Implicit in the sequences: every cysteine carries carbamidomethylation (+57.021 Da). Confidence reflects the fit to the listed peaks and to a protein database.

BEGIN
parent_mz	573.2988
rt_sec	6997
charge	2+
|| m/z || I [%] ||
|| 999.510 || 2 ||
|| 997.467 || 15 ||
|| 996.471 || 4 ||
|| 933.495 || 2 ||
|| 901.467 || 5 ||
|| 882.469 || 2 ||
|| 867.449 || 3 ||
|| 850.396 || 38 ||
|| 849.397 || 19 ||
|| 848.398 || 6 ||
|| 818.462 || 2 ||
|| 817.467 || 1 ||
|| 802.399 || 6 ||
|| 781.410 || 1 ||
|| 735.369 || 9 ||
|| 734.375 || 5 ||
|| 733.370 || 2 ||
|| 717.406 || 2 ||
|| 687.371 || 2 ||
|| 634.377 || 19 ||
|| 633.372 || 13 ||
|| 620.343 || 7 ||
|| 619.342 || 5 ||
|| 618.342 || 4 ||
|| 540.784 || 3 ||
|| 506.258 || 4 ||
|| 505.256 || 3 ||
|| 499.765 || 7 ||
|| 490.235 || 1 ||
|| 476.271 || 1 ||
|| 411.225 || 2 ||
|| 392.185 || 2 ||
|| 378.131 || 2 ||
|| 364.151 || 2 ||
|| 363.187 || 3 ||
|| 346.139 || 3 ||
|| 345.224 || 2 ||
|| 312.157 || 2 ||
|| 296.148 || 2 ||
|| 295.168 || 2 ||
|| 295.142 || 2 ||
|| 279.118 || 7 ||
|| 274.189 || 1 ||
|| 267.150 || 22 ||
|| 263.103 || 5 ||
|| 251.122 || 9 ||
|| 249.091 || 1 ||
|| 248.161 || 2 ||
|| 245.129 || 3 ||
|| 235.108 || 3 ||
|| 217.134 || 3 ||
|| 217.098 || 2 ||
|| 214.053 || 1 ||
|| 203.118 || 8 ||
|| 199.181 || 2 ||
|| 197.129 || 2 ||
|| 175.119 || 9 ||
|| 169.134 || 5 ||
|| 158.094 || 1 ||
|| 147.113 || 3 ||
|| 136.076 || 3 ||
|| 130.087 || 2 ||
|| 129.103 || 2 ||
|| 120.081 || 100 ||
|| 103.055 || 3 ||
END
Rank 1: FPVDIYYTK [almost certain, 99%]
Mods: none | Formula: C57H80N10O15 | Theoretical neutral mass: 1144.5805 Da | Error: +2.3 ppm | Backbone bonds with an ion: 7 of 8 | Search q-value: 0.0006 | Source protein: Pre-mRNA-splicing factor ATP-dependent RNA helicase DHX16 isoform X1 (dhx16, A0AC58HA99) | Residues: 590-598 | Taxon: Danio rerio | Precursor neutral mass: 1144.583 Da | Order not fixed by the main ion series: I5-Y6
Annotation: 120.081 imm(F), 129.103 y(1)-H2O, 130.087 y(1)-NH3, 136.076 imm(Y), 147.113 y(1), 217.134 a(2), 245.129 b(2), 248.161 y(2), 312.157 internal PVD, 392.185 internal DIY, 411.225 y(3), 499.765 y(8)(2+), 687.371 y(5), 735.369 b(6), 802.399 y(6), 901.467 y(7)
Likely co-fragmented peptide: FFDDLCAVR, 2+, precursor 571.76. Ions: 175.119 y(1), 274.189 y(2), 295.142 b(2), 345.224 y(3), 505.256 y(4), 618.342 y(5), 733.370 y(6), 848.398 y(7)

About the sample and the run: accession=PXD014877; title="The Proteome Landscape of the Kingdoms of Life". Conditions of this sample: organism: Gallus gallus; fraction: high-pH fraction 7. The proteins underwent trypsin digestion. Acquisition details: instrument Q Exactive, fragmentation HCD.